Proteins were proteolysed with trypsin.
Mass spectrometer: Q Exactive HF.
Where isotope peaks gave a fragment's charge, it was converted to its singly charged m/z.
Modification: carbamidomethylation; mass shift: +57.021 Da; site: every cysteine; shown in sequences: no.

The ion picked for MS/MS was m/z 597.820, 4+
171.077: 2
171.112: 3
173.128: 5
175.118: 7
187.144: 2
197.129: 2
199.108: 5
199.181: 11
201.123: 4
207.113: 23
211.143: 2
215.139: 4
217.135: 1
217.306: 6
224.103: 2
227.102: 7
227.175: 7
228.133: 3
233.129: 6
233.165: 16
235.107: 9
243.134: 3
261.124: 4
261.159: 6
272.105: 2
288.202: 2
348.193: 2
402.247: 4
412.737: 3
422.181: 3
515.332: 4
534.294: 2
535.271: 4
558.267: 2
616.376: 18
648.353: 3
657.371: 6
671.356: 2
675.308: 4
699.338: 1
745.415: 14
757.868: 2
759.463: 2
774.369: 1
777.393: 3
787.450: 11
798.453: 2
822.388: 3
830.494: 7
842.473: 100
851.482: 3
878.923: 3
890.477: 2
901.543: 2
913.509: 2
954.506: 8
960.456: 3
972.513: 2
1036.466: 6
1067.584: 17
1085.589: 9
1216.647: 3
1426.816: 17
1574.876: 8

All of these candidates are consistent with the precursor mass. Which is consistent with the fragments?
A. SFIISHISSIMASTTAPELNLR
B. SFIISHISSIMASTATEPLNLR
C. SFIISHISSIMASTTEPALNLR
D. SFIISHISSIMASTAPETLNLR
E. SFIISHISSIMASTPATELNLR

Answer: D
b and y ions matched: 11 for A, 12 for B, 11 for C, 14 for D and 12 for E.

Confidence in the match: confident, 99%
Labelled peaks: 842.47 y7, 207.11 a2, 616.38 y5, 1067.58 b10-H2O, 233.17 FI-CO internal, 745.42 y6, 199.18 II-CO internal, 1085.59 b10, 235.11 b2, 954.51 b9-H2O, 175.12 y1, 227.10 PE internal, 227.18 II internal, 261.16 FI internal, 173.13 IS-CO internal, 199.11 PE-CO internal, 402.25 y3, 215.14 TL internal, 201.12 IS internal, 515.33 y4, 1216.65 b11, 412.74 y7-H2O++, 228.13 LN internal, 197.13 TL-H2O internal, 798.45 b7, 972.51 b9, 534.29 b10-H2O++, 187.14 TL-CO internal, 288.20 y2, 913.51 y8, 348.19 b3